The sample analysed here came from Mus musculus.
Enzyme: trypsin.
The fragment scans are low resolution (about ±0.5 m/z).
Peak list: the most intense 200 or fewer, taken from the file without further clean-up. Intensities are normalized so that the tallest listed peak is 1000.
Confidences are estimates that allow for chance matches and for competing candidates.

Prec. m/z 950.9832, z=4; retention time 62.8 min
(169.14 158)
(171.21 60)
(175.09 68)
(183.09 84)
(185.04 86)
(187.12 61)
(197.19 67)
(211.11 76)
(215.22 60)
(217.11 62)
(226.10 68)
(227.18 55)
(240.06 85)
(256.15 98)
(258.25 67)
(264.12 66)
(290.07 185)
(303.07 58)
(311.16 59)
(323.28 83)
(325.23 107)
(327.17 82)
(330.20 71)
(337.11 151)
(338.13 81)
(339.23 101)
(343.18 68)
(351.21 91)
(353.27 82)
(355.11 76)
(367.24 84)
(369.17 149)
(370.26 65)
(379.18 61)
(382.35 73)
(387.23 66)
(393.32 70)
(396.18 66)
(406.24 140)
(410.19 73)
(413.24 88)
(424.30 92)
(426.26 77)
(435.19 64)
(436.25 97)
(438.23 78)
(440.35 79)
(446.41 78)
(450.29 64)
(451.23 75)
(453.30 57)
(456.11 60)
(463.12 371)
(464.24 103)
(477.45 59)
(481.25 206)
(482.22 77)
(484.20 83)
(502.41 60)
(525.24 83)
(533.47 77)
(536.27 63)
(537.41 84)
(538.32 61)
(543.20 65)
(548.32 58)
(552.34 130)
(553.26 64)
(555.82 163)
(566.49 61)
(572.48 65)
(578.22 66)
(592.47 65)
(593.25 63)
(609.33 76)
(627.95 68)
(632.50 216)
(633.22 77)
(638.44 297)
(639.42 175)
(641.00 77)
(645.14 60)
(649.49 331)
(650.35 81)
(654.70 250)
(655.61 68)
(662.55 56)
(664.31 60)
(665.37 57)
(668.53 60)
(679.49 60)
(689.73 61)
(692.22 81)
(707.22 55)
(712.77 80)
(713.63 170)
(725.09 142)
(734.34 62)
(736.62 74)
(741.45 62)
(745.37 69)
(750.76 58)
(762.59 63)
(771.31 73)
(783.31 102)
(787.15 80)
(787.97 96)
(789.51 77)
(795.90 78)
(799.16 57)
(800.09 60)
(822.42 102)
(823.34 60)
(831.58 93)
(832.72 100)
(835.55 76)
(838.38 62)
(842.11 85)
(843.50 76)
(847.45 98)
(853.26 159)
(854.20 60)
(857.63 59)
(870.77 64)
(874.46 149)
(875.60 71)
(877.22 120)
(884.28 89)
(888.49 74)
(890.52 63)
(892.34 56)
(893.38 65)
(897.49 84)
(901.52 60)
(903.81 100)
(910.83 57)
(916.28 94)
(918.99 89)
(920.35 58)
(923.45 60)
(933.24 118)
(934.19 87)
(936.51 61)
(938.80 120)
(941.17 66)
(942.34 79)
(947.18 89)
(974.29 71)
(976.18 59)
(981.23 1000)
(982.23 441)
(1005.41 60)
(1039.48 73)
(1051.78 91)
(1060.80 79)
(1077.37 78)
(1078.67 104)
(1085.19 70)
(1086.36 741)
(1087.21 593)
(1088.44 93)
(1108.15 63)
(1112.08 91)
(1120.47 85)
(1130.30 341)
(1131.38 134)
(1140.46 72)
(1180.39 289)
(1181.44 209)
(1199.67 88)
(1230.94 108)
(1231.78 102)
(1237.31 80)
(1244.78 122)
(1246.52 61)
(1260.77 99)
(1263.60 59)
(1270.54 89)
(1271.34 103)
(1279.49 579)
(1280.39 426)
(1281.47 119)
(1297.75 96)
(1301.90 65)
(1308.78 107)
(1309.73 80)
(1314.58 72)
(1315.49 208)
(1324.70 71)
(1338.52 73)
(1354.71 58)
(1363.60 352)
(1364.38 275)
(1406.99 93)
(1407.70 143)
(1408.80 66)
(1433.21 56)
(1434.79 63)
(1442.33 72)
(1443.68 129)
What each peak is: 175.09 [y1], 638.44 [y6], 1297.75 [y12], 649.49 [y12++], 713.63 [y13++], 981.23 [y18++], 1086.36 [y20++], 1180.39 [y22++], 1230.94 [y23++], 1279.49 [y24++], 1363.60 [y26++], 1406.99 [y27++], 337.11 [b2], 424.30 [b3], 481.25 [b4], 552.34 [b5], 609.33 [b6], 1244.78 [b13], 406.24 [b3-H2O], 463.12 [b4-H2O], 464.24 [b4-H2O M+1], 482.22 [b4 M+1], 553.26 [b5 M+1]
Proposed peptides:
1. [+42.0106]-MYSGAGPVLASPAPTTSPIPGYAFKPPPRPDFGTTGR	0.99
Mods: acetylation on the N-terminus; Molecular formula: C174H262N44O50S; Calculated mass: 3799.9032 Da; Precursor error: +0.1 ppm; Explained intensity: 26%; Bonds covered: 16 of 36; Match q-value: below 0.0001; Source protein: Protein argonaute-2 (Ago2, Q8CJG0); Residues: 1-37; Organism: Mus musculus; Order taken from the database: M1-Y2, P7-A10, P12-A13, T16-S17, P18-I19, P20-F24, P26-D31, F32-G36